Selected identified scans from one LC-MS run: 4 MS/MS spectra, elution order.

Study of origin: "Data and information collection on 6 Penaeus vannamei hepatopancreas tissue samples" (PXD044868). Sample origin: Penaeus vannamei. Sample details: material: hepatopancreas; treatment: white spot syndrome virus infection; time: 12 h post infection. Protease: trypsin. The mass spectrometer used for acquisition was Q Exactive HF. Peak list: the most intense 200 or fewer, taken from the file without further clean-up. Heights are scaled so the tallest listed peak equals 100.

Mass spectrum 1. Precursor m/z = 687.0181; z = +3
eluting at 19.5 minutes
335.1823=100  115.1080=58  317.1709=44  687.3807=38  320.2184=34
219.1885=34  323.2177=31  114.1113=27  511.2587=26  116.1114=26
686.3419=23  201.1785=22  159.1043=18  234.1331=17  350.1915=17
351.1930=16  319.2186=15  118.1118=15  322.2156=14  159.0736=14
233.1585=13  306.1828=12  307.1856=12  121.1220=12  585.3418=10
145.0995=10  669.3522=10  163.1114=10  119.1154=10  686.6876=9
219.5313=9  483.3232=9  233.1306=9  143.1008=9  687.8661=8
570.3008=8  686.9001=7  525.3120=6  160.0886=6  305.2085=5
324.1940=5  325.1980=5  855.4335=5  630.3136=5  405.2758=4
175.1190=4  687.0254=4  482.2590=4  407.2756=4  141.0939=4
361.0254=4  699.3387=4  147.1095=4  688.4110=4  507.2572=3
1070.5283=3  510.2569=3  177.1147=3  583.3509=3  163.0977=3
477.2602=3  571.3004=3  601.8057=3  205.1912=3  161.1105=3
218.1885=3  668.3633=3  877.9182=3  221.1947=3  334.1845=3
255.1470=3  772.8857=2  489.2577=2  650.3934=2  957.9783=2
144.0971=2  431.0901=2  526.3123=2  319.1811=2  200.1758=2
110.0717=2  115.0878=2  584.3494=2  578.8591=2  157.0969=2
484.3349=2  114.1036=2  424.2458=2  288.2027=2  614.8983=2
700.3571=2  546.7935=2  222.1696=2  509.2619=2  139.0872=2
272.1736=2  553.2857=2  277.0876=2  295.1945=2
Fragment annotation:
| m/z | ion |
|---|---|
| 175.12 | y1 +R |
| 272.17 | y2 +P |
| 570.30 | y6 |
| 699.34 | y7 +E |
| 855.43 | y9 +GV |
| 477.26 | b2 +(itraq8)-GD |
| 489.26 | b7++ |
| 601.81 | b9++ +PQ |
| 630.31 | b10++ +G |
| 772.89 | b13++ +VEG |
| 255.15 | y2-NH3 |
| 114.10 | reporter ion |
| 114.11 | reporter ion |
| 115.11 | reporter ion |
| 116.11 | reporter ion |
| 118.11 | reporter ion |
| 119.12 | reporter ion |
| 121.12 | reporter ion |
| 571.30 | y6 13C |
Candidate peptides:
1) (itraq8)-GDRGETGPQGVEGPSGPR selected as M+2: good
PTMs: an iTRAQ 8-plex tag on the N-terminus
Molecular formula: C77[13C]7H137N28[15N]O31
Matched intensity: 20%
Bond coverage: 9 of 17
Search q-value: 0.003
From protein: Fibril-forming collagen alpha chain-like (C7M84_006818, A0A423TE44)
Residues: 1284-1301
Protein's organism: Penaeus vannamei

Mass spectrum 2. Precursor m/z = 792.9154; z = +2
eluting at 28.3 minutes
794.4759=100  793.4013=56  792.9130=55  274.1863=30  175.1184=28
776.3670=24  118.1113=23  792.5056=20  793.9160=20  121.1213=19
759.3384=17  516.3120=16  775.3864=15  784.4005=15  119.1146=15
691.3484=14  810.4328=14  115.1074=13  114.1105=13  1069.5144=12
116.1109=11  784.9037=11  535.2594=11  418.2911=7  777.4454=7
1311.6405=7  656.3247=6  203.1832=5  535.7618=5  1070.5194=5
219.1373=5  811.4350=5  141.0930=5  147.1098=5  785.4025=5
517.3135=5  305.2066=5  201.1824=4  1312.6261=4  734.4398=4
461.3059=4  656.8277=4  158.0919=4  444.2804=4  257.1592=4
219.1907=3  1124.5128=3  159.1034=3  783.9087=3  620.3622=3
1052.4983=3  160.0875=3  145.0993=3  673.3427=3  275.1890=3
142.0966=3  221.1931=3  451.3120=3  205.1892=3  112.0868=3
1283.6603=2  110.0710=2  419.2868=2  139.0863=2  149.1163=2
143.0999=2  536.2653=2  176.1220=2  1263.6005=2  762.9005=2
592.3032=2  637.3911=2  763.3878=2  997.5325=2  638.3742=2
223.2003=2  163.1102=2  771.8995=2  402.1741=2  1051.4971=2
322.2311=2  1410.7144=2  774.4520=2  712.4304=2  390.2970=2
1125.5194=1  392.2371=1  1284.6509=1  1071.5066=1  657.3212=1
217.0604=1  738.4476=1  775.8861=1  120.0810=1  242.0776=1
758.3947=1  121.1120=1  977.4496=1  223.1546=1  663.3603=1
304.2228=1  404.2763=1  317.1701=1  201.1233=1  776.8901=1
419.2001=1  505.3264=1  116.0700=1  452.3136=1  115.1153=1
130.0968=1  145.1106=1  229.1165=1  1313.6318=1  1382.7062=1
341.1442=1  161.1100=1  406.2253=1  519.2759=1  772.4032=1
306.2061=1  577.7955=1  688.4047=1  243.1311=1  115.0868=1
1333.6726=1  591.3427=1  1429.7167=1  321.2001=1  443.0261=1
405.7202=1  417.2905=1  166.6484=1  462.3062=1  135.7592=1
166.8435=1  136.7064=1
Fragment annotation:
| m/z | ion |
|---|---|
| 175.12 | y1 +R |
| 274.19 | y2 +V |
| 516.31 | y4 +LE |
| 775.39 | y7 +GSD |
| 977.45 | y9 +SD |
| 1124.51 | y10 +F |
| 461.31 | b1 +(itraq8)-R |
| 810.43 | b4 +FSD |
| 1069.51 | b7 +GSD |
| 535.26 | b7++ |
| 1311.64 | b9 +LE |
| 656.32 | b9++ |
| 1410.71 | b10 +V |
| 158.09 | y1-NH3 |
| 257.16 | y2-NH3 |
| 1051.50 | b7-H2O |
| 1052.50 | b7-NH3 |
| 1382.71 | a10 |
| 783.91 | prec-H2O++ |
| 784.40 | prec-NH3++ |
| 792.91 | prec++ |
| 201.12 | DL-CO internal |
| 229.12 | DL internal |
| 243.13 | LE internal |
| 112.09 | imm R-NH3 |
| 114.11 | reporter ion |
| 115.11 | reporter ion |
| 115.12 | reporter ion |
| 116.11 | reporter ion |
| 118.11 | reporter ion |
| 119.11 | reporter ion |
| 121.11 | reporter ion |
| 121.12 | reporter ion |
| 176.12 | y1 13C |
| 275.19 | y2 13C |
| 462.31 | b1 13C |
| 517.31 | y4 13C |
| 535.76 | b7++ 13C |
| 536.27 | b7++ 13C2 |
| 656.83 | b9++ 13C |
| 784.90 | prec-NH3++ 13C |
| 785.40 | prec-NH3++ 13C2 |
| 811.44 | b4 13C |
| 1070.52 | b7 13C |
| 1125.52 | y10 13C |
Candidate peptides:
1) (itraq8)-RFSDGSDLEVR: firm
PTMs: an iTRAQ 8-plex tag on the N-terminus
Molecular formula: C60[13C]7H109N20[15N]O23
Matched intensity: 48%
Bond coverage: 6 of 10
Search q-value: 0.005
From protein: Fibronectin type-III domain-containing protein (C7M84_009145, A0A3R7PHX2)
Residues: 1184-1194
Protein's organism: Penaeus vannamei
Specificity: one end was not made by the enzyme

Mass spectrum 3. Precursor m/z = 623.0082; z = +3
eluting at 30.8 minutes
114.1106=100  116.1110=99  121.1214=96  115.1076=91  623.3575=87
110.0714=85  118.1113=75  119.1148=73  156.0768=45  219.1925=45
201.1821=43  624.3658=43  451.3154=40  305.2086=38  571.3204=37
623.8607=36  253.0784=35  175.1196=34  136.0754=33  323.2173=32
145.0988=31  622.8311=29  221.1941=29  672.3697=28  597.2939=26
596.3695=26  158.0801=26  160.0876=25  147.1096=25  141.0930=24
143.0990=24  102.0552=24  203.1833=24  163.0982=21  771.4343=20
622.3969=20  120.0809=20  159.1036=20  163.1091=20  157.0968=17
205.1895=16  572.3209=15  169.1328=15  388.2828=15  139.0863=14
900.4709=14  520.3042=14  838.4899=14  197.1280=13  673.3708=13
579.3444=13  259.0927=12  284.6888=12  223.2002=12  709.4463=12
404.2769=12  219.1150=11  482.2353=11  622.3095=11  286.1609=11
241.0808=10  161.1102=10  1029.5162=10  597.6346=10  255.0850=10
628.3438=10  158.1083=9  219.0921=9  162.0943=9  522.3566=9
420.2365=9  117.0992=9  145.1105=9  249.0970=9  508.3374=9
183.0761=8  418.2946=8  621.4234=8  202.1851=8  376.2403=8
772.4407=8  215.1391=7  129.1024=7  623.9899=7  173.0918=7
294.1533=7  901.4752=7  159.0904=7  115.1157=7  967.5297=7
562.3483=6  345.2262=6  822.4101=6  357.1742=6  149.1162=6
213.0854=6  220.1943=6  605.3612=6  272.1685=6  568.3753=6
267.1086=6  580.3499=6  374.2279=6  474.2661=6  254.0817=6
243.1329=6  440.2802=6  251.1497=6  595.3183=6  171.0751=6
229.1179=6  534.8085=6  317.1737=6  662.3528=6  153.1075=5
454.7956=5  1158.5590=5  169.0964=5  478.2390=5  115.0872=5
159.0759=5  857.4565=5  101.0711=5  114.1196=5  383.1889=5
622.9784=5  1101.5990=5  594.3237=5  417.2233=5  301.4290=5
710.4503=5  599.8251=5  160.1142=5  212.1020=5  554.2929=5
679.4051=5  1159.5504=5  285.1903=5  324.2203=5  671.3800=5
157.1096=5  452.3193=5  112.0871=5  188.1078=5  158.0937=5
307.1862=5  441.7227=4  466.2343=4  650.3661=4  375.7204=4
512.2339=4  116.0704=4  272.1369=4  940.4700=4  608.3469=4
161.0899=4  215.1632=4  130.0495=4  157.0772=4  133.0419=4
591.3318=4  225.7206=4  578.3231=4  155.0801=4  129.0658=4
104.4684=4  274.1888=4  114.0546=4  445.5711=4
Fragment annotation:
| m/z | ion |
|---|---|
| 175.12 | y1 +R |
| 274.19 | y2 +V |
| 345.23 | y3 +A |
| 474.27 | y4 +E |
| 571.32 | y5 +P |
| 286.16 | y5++ |
| 672.37 | y6 +T |
| 771.43 | y7 +V |
| 900.47 | y8 +E |
| 1029.52 | y9 +E |
| 1158.56 | y10 +E |
| 596.37 | b2 +K(itraq8)Y |
| 709.45 | b3 +I |
| 838.49 | b4 +E |
| 967.53 | b5 +E |
| 157.11 | y1-H2O |
| 158.09 | y1-NH3 |
| 554.29 | y5-NH3 |
| 579.34 | b2-NH3 |
| 568.38 | a2 |
| 102.06 | imm E |
| 112.09 | imm R-NH3 |
| 136.08 | imm Y |
| 114.11 | reporter ion |
| 114.12 | reporter ion |
| 115.11 | reporter ion |
| 115.12 | reporter ion |
| 116.11 | reporter ion |
| 118.11 | reporter ion |
| 119.11 | reporter ion |
| 121.12 | reporter ion |
| 572.32 | y5 13C |
| 580.35 | b2-NH3 13C |
| 673.37 | y6 13C |
| 710.45 | b3 13C |
| 772.44 | y7 13C |
| 901.48 | y8 13C |
Candidate peptides:
1) K(itraq8)YIEEEVTPEAVR: firm
PTMs: an iTRAQ 8-plex tag on K1
Molecular formula: C76[13C]7H135N20[15N]O27
Matched intensity: 36%
Bond coverage: 11 of 12
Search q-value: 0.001

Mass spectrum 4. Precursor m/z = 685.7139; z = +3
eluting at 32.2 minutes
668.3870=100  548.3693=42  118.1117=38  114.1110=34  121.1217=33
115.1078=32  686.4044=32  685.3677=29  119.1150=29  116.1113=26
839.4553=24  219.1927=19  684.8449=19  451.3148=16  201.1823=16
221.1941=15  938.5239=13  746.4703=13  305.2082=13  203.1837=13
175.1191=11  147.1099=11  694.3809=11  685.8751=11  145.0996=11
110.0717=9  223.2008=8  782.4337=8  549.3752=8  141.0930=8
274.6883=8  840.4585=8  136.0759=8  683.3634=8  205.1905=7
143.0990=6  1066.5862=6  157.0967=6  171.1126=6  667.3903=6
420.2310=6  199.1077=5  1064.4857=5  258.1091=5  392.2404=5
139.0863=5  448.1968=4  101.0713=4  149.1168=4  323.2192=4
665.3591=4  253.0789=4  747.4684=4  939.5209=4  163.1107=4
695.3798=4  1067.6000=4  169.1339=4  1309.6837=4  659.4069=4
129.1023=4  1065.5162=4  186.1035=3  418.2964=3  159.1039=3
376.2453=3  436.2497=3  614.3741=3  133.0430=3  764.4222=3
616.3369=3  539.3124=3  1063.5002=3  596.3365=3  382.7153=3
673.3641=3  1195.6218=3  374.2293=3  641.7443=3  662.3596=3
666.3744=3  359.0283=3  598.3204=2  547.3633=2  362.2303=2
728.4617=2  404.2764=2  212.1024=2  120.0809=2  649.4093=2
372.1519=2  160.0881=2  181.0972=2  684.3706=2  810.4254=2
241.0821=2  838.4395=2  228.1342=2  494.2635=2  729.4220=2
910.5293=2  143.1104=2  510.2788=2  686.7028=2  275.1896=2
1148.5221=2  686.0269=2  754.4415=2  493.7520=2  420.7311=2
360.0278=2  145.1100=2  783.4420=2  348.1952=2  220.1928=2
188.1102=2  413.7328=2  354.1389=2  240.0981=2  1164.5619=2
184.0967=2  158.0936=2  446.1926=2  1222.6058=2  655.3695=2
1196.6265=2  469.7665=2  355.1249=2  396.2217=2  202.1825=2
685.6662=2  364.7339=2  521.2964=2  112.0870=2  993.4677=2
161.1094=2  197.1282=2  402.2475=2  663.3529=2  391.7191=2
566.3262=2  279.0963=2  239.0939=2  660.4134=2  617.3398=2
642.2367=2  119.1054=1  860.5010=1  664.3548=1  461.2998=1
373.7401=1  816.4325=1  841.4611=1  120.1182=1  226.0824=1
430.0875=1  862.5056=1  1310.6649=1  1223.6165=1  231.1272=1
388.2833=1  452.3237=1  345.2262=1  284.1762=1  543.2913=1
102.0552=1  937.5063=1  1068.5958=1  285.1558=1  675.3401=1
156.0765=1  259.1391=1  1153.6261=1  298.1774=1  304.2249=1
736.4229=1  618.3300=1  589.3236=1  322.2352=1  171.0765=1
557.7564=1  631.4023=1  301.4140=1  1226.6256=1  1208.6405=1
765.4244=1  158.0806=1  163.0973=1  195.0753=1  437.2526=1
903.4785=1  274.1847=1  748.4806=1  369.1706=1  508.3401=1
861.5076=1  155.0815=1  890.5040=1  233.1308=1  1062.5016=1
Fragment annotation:
| m/z | ion |
|---|---|
| 451.31 | y1 +K(itraq8) |
| 548.37 | y2 +P |
| 274.69 | y2++ |
| 649.41 | y3 +T |
| 746.47 | y4 +P |
| 373.74 | y4++ |
| 392.24 | b1 +(itraq8)-S |
| 539.31 | b2 +F |
| 596.34 | b3 +G |
| 683.36 | b4 +S |
| 782.43 | b5 +V |
| 839.46 | b6 +G |
| 938.52 | b7 +V |
| 1066.59 | b8 +Q |
| 1195.62 | b9 +E |
| 631.40 | y3-H2O |
| 728.46 | y4-H2O |
| 364.73 | y4-H2O++ |
| 521.30 | b2-H2O |
| 665.36 | b4-H2O |
| 764.42 | b5-H2O |
| 655.37 | a4 |
| 754.44 | a5 |
| 910.53 | a7 |
| 285.16 | GVQ internal |
| 354.14 | QEN-H2O internal |
| 372.15 | QEN internal |
| 101.07 | imm Q |
| 102.06 | imm E |
| 114.11 | reporter ion |
| 115.11 | reporter ion |
| 116.11 | reporter ion |
| 118.11 | reporter ion |
| 119.11 | reporter ion |
| 119.12 | reporter ion |
| 120.12 | reporter ion |
| 121.12 | reporter ion |
| 275.19 | y2++ 13C |
| 549.38 | y2 13C |
| 684.37 | b4 13C |
| 747.47 | y4 13C |
| 765.42 | b5-H2O 13C |
| 783.44 | b5 13C |
| 840.46 | b6 13C |
| 841.46 | b6 13C2 |
| 939.52 | b7 13C |
| 1196.63 | b9 13C |
Candidate peptides:
1) (itraq8)-SFGSVGVQENPTPK(itraq8): firm
PTMs: an iTRAQ 8-plex tag on the N-terminus and an iTRAQ 8-plex tag on K14
Molecular formula: C77[13C]14H147N23[15N]2O28
Matched intensity: 39%
Bond coverage: 13 of 13
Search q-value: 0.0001